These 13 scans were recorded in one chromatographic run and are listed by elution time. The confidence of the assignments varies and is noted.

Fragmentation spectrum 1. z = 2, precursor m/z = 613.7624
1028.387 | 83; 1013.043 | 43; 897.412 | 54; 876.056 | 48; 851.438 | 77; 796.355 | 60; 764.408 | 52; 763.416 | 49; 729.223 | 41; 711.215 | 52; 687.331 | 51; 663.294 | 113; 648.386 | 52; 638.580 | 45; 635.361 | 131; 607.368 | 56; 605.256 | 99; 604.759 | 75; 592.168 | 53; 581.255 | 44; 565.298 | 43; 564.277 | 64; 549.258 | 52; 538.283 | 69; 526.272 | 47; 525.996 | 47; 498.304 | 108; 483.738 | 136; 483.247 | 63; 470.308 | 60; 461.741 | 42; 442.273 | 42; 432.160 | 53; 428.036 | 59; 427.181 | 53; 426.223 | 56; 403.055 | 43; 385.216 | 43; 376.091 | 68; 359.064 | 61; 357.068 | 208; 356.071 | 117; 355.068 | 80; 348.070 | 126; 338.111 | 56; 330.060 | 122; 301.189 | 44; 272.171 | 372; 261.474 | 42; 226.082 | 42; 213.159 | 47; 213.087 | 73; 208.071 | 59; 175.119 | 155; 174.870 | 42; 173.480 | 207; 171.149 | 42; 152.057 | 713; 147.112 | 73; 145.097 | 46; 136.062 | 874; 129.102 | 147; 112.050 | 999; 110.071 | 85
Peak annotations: [(376.09, "y2"), (592.17, "y4"), (729.22, "y5"), (385.22, "b3"), (498.30, "b4"), (635.36, "b5"), (851.44, "b7"), (426.22, "b7²⁺"), (483.25, "b8²⁺"), (359.06, "y2-NH3"), (711.22, "y5-H2O"), (470.31, "a4"), (607.37, "a5"), (604.76, "parent-H2O²⁺"), (605.26, "parent-NH3²⁺"), (110.07, "Imm-H")]
Call: REVIHTDNY(+79.97) (0.65)

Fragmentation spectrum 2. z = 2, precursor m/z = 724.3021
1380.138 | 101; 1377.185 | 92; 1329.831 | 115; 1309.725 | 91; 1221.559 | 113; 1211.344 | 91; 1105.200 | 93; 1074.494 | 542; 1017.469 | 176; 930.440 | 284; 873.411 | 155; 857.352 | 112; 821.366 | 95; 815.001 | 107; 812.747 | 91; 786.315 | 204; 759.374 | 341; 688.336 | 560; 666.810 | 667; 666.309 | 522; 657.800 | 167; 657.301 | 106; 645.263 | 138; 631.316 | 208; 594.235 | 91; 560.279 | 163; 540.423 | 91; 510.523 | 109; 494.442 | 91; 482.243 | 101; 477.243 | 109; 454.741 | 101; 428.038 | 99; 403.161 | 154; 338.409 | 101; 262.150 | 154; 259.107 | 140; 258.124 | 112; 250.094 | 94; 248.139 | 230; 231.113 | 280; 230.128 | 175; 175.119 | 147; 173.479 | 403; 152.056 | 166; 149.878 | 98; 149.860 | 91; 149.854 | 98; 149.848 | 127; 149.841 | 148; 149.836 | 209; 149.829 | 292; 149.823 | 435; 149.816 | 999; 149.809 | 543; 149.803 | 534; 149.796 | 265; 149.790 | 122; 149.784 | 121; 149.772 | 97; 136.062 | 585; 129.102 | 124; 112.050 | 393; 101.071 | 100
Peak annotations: [(175.12, "y1"), (262.15, "y2"), (477.24, "y4"), (786.32, "y7"), (857.35, "y8"), (560.28, "y5-H3PO4"), (631.32, "y6-H3PO4"), (688.34, "y7-H3PO4"), (759.37, "y8-H3PO4"), (873.41, "y9-H3PO4"), (930.44, "y10-H3PO4"), (1017.47, "y11-H3PO4"), (1074.49, "y12-H3PO4"), (1221.56, "y13-H3PO4"), (258.12, "b2-H2O"), (259.11, "b2-NH3"), (403.16, "b4-NH3"), (645.26, "b7-NH3"), (101.07, "a1"), (248.14, "a2")]
Call: QFGSGNAGAT(+79.97)NTSR (0.85) / QFGSGNAGATNT(+79.97)SR (0.10)
The site of the modification is ambiguous.

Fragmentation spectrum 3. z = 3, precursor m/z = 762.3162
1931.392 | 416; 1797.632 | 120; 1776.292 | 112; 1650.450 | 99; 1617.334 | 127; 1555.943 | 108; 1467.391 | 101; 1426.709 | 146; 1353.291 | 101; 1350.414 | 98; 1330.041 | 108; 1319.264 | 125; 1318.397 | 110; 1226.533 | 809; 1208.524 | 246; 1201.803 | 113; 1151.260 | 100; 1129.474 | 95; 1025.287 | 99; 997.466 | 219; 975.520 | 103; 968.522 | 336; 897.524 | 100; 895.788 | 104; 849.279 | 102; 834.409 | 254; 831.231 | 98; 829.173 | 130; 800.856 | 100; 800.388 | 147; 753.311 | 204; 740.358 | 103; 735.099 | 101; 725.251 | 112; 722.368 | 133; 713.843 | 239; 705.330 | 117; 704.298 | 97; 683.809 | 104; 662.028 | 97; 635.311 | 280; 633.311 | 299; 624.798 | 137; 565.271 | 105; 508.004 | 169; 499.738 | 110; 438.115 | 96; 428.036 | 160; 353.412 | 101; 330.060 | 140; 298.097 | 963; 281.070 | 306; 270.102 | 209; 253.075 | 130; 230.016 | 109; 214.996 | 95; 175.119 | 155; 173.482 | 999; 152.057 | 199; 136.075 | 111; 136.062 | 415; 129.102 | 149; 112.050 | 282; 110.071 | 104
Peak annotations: no ion series assigned
Call: unknown

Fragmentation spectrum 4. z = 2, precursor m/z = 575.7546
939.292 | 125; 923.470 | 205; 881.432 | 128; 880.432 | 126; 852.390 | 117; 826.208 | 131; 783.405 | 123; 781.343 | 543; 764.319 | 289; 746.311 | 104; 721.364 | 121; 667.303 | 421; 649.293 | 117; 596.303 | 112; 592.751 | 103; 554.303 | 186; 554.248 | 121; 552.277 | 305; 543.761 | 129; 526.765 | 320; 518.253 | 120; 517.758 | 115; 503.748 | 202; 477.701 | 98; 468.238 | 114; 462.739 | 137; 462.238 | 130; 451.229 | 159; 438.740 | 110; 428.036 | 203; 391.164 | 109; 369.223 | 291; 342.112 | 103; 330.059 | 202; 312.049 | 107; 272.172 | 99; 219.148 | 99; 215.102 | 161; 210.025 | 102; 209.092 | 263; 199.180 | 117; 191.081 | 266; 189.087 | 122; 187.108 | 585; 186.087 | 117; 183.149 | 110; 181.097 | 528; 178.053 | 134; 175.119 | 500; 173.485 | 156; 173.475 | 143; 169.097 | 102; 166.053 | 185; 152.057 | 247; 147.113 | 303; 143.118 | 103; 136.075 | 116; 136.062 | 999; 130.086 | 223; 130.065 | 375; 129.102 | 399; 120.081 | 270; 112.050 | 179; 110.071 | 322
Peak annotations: [(175.12, "y1"), (272.17, "y2"), (369.22, "y3"), (554.30, "y5"), (783.41, "y7"), (526.77, "parent-H3PO4²⁺")]
Call: T(+79.97)WTQGQPPR (0.65)

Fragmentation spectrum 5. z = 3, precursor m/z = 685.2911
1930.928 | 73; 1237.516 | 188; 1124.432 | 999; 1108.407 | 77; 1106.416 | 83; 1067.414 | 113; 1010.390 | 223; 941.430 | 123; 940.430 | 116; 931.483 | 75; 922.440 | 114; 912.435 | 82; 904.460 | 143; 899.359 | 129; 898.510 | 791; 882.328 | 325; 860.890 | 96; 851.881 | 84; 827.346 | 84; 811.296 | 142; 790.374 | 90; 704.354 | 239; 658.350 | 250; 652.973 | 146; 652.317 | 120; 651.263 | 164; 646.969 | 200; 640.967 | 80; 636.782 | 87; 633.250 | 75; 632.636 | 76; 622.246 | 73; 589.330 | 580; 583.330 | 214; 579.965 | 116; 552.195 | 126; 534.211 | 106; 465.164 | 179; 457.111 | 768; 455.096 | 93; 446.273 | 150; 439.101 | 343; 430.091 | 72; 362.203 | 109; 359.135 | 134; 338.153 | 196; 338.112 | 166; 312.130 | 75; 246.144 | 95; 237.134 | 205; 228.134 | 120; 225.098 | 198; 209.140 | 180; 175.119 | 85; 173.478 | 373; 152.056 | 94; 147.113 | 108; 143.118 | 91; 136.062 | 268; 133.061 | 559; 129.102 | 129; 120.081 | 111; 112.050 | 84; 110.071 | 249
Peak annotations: no ion series assigned
Call: no confident match

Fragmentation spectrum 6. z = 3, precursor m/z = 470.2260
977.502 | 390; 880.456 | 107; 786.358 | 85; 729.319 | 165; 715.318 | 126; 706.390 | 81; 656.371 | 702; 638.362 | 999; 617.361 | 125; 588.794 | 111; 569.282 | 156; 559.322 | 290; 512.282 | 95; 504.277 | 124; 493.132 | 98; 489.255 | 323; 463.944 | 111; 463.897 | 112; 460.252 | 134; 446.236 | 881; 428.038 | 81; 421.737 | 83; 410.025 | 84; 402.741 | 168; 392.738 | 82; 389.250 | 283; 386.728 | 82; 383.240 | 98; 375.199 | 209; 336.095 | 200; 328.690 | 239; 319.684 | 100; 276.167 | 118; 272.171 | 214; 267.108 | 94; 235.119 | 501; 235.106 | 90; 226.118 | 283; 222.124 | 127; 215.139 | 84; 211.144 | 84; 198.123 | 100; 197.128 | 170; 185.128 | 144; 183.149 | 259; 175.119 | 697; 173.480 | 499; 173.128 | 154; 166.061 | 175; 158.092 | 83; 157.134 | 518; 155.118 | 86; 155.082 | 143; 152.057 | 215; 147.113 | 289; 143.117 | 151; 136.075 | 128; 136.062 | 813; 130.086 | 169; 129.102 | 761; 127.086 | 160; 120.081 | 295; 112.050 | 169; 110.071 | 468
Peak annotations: [(147.11, "y1"), (383.24, "y3"), (512.28, "y4"), (197.13, "b2"), (129.10, "y1-H2O"), (130.09, "y1-NH3"), (880.46, "y8-H3PO4"), (977.50, "y9-H3PO4"), (489.26, "y9-H3PO4²⁺"), (110.07, "Imm-H")]
Call: VPHPGS(+79.97)EIEHVK (0.90)

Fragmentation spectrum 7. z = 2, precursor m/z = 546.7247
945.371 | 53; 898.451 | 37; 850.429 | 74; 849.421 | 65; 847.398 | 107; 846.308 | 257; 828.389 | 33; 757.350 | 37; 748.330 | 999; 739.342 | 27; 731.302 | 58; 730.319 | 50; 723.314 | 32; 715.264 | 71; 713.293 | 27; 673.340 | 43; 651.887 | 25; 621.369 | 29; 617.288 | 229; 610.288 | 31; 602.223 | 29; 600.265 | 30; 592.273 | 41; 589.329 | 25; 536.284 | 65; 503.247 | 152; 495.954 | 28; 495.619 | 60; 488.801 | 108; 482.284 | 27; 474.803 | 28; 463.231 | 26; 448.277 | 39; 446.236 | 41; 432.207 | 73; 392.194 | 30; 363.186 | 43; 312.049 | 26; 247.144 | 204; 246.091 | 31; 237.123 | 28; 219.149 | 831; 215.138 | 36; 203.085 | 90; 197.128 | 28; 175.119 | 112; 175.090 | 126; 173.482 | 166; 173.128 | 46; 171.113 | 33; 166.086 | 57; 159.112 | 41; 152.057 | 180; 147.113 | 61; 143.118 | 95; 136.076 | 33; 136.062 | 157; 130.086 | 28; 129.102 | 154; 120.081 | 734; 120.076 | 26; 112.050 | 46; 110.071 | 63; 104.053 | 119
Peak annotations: [(147.11, "y1"), (363.19, "y3"), (715.26, "y6"), (846.31, "y7"), (945.37, "y8"), (247.14, "b2"), (129.10, "y1-H2O"), (130.09, "y1-NH3"), (432.21, "y4-H3PO4"), (503.25, "y5-H3PO4"), (617.29, "y6-H3PO4"), (748.33, "y7-H3PO4"), (847.40, "y8-H3PO4"), (219.15, "a2"), (246.09, "int. MN"), (104.05, "Imm-M"), (120.08, "Imm-F")]
Call: FVMNAS(+79.97)SEK (0.95)

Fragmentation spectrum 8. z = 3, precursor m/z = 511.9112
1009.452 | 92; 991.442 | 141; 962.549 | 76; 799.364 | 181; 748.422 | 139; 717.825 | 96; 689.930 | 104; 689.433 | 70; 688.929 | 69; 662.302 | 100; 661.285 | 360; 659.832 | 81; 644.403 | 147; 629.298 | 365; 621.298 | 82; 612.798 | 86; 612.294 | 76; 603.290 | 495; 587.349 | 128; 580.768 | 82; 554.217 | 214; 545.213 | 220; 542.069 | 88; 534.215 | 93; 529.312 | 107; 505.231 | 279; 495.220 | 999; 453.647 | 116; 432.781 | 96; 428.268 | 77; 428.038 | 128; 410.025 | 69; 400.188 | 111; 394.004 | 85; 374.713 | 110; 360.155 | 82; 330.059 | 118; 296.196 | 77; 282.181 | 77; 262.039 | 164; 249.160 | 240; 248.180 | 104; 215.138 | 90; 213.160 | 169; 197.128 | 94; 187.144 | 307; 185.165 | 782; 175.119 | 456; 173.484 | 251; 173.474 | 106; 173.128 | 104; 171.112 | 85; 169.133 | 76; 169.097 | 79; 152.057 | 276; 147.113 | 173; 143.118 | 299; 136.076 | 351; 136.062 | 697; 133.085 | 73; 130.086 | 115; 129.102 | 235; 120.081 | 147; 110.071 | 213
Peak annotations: [(175.12, "y1"), (534.22, "y4"), (662.30, "y5"), (799.36, "y6"), (400.19, "y6²⁺"), (580.77, "y9²⁺"), (629.30, "y10²⁺"), (249.16, "a2"), (110.07, "Imm-H"), (120.08, "Imm-F"), (136.08, "Imm-Y")]
Call: LYPDFVHKDEDR (0.65)

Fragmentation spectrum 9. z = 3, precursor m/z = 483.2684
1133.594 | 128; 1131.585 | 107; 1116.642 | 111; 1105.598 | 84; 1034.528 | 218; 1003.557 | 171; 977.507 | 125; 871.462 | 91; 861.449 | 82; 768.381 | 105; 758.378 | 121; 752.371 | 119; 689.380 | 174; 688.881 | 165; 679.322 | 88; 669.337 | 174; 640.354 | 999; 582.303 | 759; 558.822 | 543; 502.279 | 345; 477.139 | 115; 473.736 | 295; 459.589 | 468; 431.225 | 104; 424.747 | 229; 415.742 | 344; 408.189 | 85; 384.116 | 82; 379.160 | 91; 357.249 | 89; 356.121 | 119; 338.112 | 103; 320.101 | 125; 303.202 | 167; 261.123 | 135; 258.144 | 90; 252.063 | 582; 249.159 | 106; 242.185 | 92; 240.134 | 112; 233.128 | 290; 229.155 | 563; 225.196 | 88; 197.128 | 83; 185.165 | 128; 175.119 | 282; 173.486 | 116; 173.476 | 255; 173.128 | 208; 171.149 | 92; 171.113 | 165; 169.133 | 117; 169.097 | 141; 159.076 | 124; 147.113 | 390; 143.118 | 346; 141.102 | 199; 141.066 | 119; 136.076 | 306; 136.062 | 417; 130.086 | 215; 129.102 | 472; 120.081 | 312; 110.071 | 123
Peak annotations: [(147.11, "y1"), (303.20, "y3"), (1003.56, "y9"), (502.28, "y9²⁺"), (1116.64, "y10"), (558.82, "y10²⁺"), (640.35, "y11²⁺"), (688.88, "y12²⁺"), (459.59, "y12³⁺"), (169.10, "b2"), (129.10, "y1-H2O"), (130.09, "y1-NH3"), (229.16, "y2-NH3"), (141.10, "a2"), (136.08, "Imm-Y"), (689.38, "y12²⁺ 13C")]
Call: APYLSTRNIEGVK (0.95)

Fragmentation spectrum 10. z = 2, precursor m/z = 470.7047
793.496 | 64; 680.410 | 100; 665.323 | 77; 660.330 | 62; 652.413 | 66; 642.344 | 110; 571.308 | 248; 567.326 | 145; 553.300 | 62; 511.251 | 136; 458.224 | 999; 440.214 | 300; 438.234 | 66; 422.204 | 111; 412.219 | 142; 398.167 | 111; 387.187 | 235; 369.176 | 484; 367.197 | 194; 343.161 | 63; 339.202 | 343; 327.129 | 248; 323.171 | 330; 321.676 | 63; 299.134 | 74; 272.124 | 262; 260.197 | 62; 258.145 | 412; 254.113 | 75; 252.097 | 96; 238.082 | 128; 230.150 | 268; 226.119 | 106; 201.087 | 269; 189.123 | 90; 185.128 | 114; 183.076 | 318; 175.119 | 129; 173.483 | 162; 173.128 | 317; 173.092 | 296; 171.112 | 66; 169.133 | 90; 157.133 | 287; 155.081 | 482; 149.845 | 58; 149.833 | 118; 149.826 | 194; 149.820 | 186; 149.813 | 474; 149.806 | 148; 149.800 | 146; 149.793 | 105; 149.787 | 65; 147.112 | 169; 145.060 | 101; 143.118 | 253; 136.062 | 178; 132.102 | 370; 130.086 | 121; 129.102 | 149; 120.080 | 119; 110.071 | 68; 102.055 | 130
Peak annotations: [(132.10, "y1"), (189.12, "y2"), (201.09, "b2"), (272.12, "b3"), (171.11, "y2-H2O"), (258.15, "y3-H3PO4"), (387.19, "y4-H3PO4"), (458.22, "y5-H3PO4"), (571.31, "y6-H3PO4"), (642.34, "y7-H3PO4"), (183.08, "b2-H2O"), (254.11, "b3-H2O"), (367.20, "b4-H2O"), (438.23, "b5-H2O"), (102.06, "a1"), (173.09, "a2")]
Call: EAAIAES(+79.97)GL (0.98)

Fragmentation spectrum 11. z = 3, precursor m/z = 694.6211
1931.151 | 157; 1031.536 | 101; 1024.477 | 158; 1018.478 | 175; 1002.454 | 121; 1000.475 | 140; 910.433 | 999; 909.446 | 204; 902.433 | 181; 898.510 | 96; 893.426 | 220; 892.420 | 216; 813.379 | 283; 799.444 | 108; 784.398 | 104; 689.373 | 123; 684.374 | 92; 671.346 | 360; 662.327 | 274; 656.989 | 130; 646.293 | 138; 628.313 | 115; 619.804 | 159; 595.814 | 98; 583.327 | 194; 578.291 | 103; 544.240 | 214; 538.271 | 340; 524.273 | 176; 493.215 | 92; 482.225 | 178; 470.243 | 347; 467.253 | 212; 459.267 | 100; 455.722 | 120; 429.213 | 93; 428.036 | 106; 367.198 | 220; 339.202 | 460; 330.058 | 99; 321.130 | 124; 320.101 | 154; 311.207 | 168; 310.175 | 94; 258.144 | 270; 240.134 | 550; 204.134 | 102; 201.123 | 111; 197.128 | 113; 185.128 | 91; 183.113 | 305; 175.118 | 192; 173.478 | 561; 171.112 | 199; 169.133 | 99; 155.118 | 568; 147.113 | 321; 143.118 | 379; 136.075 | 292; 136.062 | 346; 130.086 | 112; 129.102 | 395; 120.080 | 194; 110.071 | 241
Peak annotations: no ion series assigned
Call: unknown

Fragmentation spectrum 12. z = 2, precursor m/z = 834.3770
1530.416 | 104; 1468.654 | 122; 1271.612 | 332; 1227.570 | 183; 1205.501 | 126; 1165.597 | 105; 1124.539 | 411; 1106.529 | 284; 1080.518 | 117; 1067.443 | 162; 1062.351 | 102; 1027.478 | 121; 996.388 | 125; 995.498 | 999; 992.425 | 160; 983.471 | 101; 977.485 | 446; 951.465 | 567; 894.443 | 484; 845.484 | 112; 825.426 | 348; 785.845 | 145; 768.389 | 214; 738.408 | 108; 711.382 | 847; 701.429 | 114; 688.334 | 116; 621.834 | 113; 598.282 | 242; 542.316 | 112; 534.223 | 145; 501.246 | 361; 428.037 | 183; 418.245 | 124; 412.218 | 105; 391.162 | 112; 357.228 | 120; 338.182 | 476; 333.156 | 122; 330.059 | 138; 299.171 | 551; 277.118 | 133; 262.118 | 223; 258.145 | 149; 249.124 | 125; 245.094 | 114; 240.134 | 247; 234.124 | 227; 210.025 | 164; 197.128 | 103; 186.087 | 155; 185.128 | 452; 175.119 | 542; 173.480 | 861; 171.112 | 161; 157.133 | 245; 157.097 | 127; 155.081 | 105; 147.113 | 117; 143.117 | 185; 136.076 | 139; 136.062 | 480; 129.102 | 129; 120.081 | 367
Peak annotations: [(175.12, "y1"), (338.18, "y2"), (501.25, "y3"), (711.38, "y5"), (825.43, "y6"), (992.43, "y7"), (185.13, "b2"), (299.17, "b3"), (894.44, "y7-H3PO4"), (995.50, "y8-H3PO4"), (1124.54, "y9-H3PO4"), (1271.61, "y10-H3PO4"), (157.13, "a2"), (186.09, "int. AN"), (234.12, "int. NF-CO"), (249.12, "int. FE-CO"), (262.12, "int. NF"), (277.12, "int. FE"), (333.16, "int. ANF"), (391.16, "int. NFE"), (120.08, "Imm-F"), (136.08, "Imm-Y")]
Call: IANFETS(+79.97)NPLYYR (0.98)

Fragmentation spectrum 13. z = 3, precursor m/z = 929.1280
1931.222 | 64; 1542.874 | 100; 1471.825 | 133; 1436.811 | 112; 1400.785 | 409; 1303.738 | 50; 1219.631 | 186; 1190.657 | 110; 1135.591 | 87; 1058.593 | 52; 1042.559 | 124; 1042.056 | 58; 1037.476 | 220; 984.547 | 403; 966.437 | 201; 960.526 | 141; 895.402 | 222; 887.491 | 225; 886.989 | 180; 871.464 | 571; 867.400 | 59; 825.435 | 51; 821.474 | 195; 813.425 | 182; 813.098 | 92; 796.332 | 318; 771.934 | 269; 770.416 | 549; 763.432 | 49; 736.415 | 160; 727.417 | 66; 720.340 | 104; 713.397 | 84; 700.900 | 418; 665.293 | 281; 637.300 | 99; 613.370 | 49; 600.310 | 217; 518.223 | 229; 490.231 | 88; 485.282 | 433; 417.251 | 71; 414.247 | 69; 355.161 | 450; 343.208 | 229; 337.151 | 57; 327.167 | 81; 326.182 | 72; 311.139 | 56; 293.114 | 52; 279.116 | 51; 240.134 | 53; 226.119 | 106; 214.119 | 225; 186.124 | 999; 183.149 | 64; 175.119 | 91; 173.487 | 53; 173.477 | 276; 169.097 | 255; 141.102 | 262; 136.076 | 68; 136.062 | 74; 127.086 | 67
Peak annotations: no ion series assigned
Call: unidentified

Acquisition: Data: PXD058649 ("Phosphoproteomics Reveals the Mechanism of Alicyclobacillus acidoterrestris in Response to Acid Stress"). Taxonomy: Alicyclobacillus acidoterrestris. Cells ground in liquid nitrogen, lysed in urea buffer, TCA precipitated, trypsin digested, reduced and alkylated; phosphopeptides enriched; LC-MS/MS on Q Exactive HF. Sample conditions: material: cells; medium: AAM medium. The digestion used trypsin. Instrument used: Q Exactive HF. Fragmentation used: HCD.